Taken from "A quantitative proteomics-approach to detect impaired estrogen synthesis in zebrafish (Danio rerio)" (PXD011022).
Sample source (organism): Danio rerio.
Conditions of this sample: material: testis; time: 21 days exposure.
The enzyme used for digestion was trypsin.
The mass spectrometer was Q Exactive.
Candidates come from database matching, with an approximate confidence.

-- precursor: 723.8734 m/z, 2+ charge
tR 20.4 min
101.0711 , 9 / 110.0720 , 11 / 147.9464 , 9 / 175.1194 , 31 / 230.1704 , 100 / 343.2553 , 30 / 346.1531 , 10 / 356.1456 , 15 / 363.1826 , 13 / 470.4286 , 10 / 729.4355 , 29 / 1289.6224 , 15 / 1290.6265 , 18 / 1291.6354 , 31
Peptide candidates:
#1 (+229.16)-LTSPTPEEMGR [90%]
Mods: a TMT 6/10/11-plex tag on the N-terminus; Molecular formula: C58[13C]4H104N15[15N]O21S; Monoisotopic mass: 1445.7387 Da; Bonds covered: 4 of 10; Precursor neutral mass: 1445.732 Da; Stretches of unproven order: T2-T5, P6-E8, M9-G10
Peak annotations: 175.1194 is y1; 363.1826 is y3; 343.2553 is b1; 729.4355 is b5; 346.1531 is y3-NH3; 356.1456 is internal-PEE; 230.1704 is intact tag